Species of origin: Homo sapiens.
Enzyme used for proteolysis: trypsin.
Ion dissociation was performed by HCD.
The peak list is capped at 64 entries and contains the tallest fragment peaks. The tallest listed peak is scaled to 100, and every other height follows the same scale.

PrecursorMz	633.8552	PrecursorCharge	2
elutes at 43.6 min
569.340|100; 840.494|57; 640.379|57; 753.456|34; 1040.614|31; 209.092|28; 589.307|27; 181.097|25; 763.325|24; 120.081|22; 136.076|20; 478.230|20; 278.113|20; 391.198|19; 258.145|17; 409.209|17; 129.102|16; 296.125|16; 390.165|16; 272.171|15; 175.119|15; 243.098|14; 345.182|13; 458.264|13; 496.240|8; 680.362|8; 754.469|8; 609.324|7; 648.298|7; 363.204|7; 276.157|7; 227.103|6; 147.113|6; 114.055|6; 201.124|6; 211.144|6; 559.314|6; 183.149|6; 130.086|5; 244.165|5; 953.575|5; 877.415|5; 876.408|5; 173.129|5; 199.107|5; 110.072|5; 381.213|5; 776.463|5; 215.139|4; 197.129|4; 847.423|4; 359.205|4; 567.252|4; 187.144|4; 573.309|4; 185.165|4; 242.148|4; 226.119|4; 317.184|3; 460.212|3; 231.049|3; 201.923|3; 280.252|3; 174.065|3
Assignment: (+42.01)-SPSLSLAPLSPR
Estimated probability: 0.99
Chemical formula: C56H95N15O18; Mass error: -1.7 ppm; Share of listed intensity explained: 52%; Bonds covered: 9 of 11; From protein: Connector enhancer of kinase suppressor of ras 1 (CNKSR1, Q969H4); Residues: 305-316; Species: Homo sapiens; Precursor neutral mass: 1265.696 Da
Labelled peaks:
y1 175.12
y2 272.17
y3 359.21
y5 569.34
y6 640.38
y7 753.46
y8 840.49
y9 953.58
y10 1040.61
b2 227.10
b2-H2O 209.09
b3-H2O 296.13
b4-H2O 409.21
b5-H2O 496.24
b6-H2O 609.32
b7-H2O 680.36
a2 199.11
internal SL-CO 173.13
internal PL-CO 183.15
internal SL 201.12
internal PL 211.14